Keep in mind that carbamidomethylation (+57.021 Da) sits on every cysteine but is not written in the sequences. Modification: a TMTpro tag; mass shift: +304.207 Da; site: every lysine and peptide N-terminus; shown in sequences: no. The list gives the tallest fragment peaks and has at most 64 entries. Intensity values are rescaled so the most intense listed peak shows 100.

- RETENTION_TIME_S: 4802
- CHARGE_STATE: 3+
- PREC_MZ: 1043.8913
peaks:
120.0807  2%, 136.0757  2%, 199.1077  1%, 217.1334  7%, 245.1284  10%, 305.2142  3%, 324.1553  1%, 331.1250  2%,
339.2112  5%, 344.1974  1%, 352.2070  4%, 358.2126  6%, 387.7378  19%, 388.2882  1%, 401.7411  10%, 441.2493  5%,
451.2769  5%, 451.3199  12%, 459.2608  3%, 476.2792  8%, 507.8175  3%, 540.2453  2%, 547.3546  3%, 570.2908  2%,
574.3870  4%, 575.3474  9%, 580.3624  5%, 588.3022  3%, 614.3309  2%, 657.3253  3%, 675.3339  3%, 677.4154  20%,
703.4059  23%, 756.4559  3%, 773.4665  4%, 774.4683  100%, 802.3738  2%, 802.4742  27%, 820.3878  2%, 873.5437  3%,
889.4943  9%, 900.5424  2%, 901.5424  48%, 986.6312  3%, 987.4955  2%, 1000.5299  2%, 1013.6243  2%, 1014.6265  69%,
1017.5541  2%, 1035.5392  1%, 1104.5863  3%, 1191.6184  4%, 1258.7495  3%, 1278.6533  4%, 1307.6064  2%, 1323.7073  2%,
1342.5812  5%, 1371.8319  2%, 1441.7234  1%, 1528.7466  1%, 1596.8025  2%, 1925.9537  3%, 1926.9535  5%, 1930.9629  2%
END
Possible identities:
1. GNVQVVIPFLTESYSSSQDPPEK [99%]
Modifications: only the fixed ones | Elemental formula: C128[13C]14H223N29[15N]4O45 | Calculated monoisotopic mass: 3128.6527 Da | Mass error: -0.2 ppm | Intensity explained: 86% | Bond coverage: 19 of 22 | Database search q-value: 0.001 | Protein match: Ubiquitin-like modifier-activating enzyme 1 (Uba1, Q02053) | Protein positions: 605-627 | Organism: Mus musculus | Observed mass: 3128.652 Da
What each peak is:
* 774.4683 = y(4)
* 1014.6265 = b(7)
* 901.5424 = b(6)
* 802.4742 = b(5)
* 703.4059 = b(4)
* 677.4154 = y(3)
* 387.7378 = y(4)(2+)
* 451.3199 = y(1)
* 245.1284 = int. PF
* 889.4943 = y(5)
* 575.3474 = b(3)
* 476.2792 = b(2)
* 217.1334 = int. PF-28
* 358.2126 = int. IPF
* 339.2112 = y(3)(2+)
* 441.2493 = int. NVQV
* 580.3624 = y(2)
* 1191.6184 = y(8)
* 1278.6533 = y(9)
* 1104.5863 = y(7)
* 305.2142 = intact tag
* 986.6312 = a(7)
* 675.3339 = int. PFLTES
* 459.2608 = int. PFLT
* 547.3546 = a(3)
* 1258.7495 = b(9)
* 756.4559 = y(4)-18
* 873.5437 = a(6)
* 588.3022 = int. PFLTE
* 136.0757 = imm(Y)
* 1000.5299 = y(6)-17
* 331.1250 = int. SQD
* 120.0807 = imm(F)
* 1371.8319 = b(10)
* 1017.5541 = y(6)
* 820.3878 = y(12)-18(2+)
* 1441.7234 = y(10)
* 324.1553 = int. PPE
* 1528.7466 = y(11)

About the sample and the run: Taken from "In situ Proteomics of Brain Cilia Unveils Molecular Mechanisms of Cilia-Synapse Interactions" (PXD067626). The analysed material came from Mus musculus. The sample: extract: streptavidin-enriched biotinylated proteins; fraction: fraction 8. The protease here was trypsin. Which fragmentation method? HCD.